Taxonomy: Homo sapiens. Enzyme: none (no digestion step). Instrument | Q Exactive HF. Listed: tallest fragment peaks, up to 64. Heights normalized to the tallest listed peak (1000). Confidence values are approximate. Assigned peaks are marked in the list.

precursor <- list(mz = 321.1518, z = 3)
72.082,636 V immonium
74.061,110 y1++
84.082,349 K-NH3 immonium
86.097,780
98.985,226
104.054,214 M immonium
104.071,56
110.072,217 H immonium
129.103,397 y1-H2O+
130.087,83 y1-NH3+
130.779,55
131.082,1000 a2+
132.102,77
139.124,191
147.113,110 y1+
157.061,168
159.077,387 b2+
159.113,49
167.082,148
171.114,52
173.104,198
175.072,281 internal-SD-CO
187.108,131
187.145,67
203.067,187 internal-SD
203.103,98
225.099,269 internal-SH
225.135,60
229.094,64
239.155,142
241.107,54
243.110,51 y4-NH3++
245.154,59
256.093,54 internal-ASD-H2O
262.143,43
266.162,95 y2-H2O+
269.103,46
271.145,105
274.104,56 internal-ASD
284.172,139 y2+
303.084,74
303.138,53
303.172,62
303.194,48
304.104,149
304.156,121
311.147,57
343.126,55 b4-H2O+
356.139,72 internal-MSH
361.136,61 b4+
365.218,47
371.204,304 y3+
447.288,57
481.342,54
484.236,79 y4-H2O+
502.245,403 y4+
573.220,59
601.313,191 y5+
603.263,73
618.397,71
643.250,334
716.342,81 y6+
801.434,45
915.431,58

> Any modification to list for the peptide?
None.

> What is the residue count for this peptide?
Its length is 9 residues.

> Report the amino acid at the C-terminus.
Lysine, written K.

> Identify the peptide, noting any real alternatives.
* SASDVMSHK [99%]

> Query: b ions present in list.
b2 and b4.